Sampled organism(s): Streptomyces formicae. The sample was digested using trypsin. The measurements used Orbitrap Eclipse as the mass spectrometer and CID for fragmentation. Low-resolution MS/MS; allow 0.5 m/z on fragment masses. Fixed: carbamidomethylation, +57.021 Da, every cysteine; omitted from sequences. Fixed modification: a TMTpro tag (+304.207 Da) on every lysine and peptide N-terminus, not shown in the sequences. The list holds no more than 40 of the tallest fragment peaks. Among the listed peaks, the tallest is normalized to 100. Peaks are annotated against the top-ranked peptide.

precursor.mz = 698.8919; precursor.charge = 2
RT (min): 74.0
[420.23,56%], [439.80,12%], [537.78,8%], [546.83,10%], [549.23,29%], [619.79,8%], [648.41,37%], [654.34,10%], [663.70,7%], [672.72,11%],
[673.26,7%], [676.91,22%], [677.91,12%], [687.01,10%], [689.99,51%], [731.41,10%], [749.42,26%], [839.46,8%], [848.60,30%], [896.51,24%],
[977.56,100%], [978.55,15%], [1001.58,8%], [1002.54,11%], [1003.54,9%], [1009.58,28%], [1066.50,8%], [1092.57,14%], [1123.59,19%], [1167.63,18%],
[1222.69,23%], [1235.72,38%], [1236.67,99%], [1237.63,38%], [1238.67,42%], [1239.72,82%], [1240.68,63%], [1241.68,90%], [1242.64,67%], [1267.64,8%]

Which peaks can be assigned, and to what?
* 848.60 = y8
* 977.56 = y9
* 420.23 = b1
* 549.23 = b2
* 896.51 = b5
* 1009.58 = b6
* 1066.50 = b7
* 1123.59 = b8
* 1222.69 = b9
* 648.41 = y6 or b3
* 731.41 = b4-H2O or y7-H2O
* 749.42 = b4 or y7
* 689.99 = parent-H2O^2
* 978.55 = y9+i

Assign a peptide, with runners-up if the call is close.
DEVTFLGGVR
ID confidence: 99%
Runners-up: none found

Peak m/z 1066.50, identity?
m/z 1066.50 is labelled b7, which refers to the first 7 residues (DEVTFLG), charge 1+.

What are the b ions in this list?
b1, b2, b5, b6, b7, b8 and b9.

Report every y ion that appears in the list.
y8 and y9.

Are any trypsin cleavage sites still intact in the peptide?
Count: 0.